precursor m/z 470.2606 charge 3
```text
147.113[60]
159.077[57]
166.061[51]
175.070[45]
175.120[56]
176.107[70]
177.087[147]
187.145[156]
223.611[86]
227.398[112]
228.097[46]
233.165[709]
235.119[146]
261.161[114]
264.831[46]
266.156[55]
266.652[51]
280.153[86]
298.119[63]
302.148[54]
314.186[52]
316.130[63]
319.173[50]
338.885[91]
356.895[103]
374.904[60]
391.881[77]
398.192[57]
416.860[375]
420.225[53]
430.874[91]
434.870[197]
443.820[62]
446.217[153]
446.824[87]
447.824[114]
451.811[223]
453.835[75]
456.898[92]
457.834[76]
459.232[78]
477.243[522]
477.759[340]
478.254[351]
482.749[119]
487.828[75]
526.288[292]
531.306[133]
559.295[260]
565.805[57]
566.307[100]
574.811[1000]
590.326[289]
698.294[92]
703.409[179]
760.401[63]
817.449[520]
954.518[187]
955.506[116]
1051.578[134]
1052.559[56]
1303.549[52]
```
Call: LFPPHNLIGTSGR
Certainty: 90%
Other possibilities: LFPPHNIIGTSGR, probability 10%
The I/L forms fit the peaks equally well.
Chemical formula: C64H101N19O17; Theoretical neutral mass: 1407.7623 Da; Mass error: -1.6 ppm; Intensity explained: 54%; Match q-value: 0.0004; Protein: Isochorismatase family protein (SPD_1411, A0A0H2ZP64); Organism: Streptococcus pneumoniae; Precursor neutral mass: 1407.760 Da; Order not shown by the fragments: L1-F2, S11-G12
Explained peaks (top candidate):
159.077 → int(GT)
175.120 → y1
233.165 → a2
235.119 → int(PH)
261.161 → b2
302.148 → y3-17
319.173 → y3
420.225 → y4
446.217 → int(PPHN)
459.232 → y5-18
477.243 → y5
477.759 → y9^2
526.288 → y10^2
565.805 → y11-18^2
566.307 → y11-17^2
574.811 → y11^2
590.326 → y6
703.409 → y7
817.449 → y8
954.518 → y9
1051.578 → y10

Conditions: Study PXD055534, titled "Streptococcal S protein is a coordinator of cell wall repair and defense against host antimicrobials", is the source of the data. The sample was obtained from Streptococcus pneumoniae D39. Recorded for this sample: strain: D39; material: cell lysate; medium: C+Y medium; time: exponential phase (OD600 0.2); extract: GFP-Trap pull-down. The proteins were cleaved with trypsin. Instrument used: Orbitrap Exploris 480.